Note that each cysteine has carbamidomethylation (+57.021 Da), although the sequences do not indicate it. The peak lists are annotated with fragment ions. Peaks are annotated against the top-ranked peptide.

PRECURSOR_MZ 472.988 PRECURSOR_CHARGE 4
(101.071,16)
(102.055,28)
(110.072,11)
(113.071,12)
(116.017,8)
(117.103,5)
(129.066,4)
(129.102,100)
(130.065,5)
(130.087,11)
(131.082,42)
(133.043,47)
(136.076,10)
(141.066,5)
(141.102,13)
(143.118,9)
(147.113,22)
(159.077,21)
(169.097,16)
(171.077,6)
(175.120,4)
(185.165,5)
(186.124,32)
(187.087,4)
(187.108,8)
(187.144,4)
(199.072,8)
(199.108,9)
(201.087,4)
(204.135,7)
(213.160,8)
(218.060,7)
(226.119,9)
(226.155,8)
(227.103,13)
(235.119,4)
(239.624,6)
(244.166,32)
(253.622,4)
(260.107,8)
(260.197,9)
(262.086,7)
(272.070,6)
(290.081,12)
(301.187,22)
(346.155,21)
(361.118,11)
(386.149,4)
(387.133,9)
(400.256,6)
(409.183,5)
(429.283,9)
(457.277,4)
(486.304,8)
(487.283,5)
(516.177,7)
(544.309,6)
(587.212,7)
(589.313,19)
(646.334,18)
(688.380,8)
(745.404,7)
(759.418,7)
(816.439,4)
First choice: unknown

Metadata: The sample comes from Equus caballus. Recorded for this sample: material: synovial fluid; extract: native (no depletion). The sample was digested using trypsin. The measurements were made on Q Exactive.